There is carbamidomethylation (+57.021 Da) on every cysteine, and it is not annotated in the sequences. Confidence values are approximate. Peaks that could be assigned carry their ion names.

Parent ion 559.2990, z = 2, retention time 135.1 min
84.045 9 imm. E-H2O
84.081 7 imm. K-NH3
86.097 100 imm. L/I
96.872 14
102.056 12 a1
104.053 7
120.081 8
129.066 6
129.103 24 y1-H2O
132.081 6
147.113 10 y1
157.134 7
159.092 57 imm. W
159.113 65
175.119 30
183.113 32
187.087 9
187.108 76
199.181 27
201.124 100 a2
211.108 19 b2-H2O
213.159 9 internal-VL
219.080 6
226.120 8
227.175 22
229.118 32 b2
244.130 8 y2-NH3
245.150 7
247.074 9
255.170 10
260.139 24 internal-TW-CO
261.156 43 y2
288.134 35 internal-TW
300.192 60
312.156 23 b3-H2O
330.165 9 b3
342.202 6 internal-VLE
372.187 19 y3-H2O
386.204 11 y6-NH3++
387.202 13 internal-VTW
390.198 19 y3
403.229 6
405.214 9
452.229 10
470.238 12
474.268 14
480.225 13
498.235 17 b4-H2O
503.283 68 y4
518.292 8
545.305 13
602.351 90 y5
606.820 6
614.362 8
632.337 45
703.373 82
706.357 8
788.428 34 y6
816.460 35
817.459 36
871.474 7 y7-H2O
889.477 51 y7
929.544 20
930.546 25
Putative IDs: {"EVTWVLENK": "99%"}
Calculated mass: 1116.5815 Da
Error: +1.7 ppm
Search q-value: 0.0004
Measured neutral mass: 1116.583 Da
Residues whose order the peaks leave open: E1-V2
Probable co-eluting peptide: SVLLASAALDR (2+, m/z 558.33): 175.119 (y1) | 187.108 (b2) | 300.192 (b3) | 403.229 (y3) | 474.268 (y4) | 545.305 (y5) | 632.337 (y6) | 703.373 (y7) | 816.460 (y8) | 929.544 (y9)

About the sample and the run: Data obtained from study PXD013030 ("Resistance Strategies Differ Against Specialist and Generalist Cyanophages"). Recorded for this sample: organism: Synechococcus; treatment: cyanophage infection. The enzyme used for digestion was trypsin. The peptide ions were fragmented by HCD; the mass spectrometer was Q Exactive.